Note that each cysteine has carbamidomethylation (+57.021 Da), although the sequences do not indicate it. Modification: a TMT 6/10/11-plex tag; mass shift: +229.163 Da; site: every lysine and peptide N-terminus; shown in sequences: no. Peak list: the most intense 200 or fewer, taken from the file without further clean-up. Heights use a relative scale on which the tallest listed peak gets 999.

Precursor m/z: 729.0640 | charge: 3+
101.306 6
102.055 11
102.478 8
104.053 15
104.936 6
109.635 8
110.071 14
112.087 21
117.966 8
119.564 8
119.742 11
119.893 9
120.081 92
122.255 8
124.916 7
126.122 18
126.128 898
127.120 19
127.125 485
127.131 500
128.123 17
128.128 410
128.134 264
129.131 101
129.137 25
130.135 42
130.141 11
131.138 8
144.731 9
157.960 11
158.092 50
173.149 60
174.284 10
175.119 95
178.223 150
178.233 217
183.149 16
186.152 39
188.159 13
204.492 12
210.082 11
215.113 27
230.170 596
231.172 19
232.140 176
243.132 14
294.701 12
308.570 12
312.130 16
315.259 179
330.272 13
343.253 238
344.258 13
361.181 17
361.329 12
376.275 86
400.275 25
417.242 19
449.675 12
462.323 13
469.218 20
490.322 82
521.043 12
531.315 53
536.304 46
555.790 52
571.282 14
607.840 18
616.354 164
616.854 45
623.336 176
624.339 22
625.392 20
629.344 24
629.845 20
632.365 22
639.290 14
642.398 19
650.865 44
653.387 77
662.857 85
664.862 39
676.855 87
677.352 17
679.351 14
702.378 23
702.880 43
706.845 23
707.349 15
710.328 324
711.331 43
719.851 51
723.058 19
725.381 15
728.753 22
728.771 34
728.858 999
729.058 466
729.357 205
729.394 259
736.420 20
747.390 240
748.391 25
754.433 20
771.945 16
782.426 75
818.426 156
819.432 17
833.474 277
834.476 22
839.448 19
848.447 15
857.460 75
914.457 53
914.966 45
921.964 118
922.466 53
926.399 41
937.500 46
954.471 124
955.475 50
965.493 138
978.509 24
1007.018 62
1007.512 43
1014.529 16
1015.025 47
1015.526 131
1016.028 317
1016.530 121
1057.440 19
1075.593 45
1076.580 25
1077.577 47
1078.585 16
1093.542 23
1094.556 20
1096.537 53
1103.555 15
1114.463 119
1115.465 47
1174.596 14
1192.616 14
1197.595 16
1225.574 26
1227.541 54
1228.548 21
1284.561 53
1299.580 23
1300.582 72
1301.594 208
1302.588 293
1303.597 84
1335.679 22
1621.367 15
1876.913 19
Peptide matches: {"LFYEGN(deam)RLEPISCK": "99%"}
Elemental formula: C93[13C]8H159N21[15N]2O28S
Monoisotopic mass: 2184.1655 Da
Precursor error: +2.1 ppm
Intensity explained: 52%
Bonds covered: 12 of 13
From protein: Protein disulfide-isomerase-like protein of the testis (Pdilt, Q5XI02)
Species: Rattus norvegicus
Precursor neutral mass: 2184.170 Da
Order taken from the database: L8-E9
Matched peaks:
- Imm-E, 102.055
- Imm-R-NH3, 112.087
- Imm-F, 120.081
- tag reporter, 126.122
- tag reporter, 126.128
- tag reporter, 127.120
- tag reporter, 127.125
- tag reporter, 127.131
- tag reporter, 128.123
- tag reporter, 128.128
- tag reporter, 128.134
- tag reporter, 129.131
- tag reporter, 129.137
- tag reporter, 130.135
- tag reporter, 130.141
- tag reporter, 131.138
- cleaved tag, 230.170
- cleaved tag isotope, 231.172
- a1, 315.259
- b1, 343.253
- b1 isotope, 344.258
- y1, 376.275
- y5++, 417.242
- a2, 462.323
- b2, 490.322
- y2, 536.304
- b7++, 555.790
- y8-NH3++, 607.840
- y8++, 616.354
- y8++ isotope, 616.854
- y3, 623.336
- y3 isotope, 624.339
- a3, 625.392
- b3, 653.387
- y9-H2O++, 664.862
- b9++, 676.855
- b9++ isotope, 677.352
- y10++, 702.378
- parent-H2O+++, 723.058
- b10++, 725.381
- parent+++, 729.058
- parent+++ isotope, 729.394
- y4, 736.420
- a4, 754.433
- b4, 782.426
- y5, 833.474
- y5 isotope, 834.476
- b5, 839.448
- y13++, 921.964
- y13++ isotope, 922.466
- b6, 954.471
- b6 isotope, 955.475
- y7, 1075.593
- b7-NH3, 1093.542
- b9-NH3, 1335.679

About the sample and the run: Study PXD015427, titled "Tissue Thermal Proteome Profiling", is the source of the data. Sample organism: Rattus norvegicus. The protein sample was treated with trypsin for digestion. Spectra were recorded on Q Exactive using HCD fragmentation.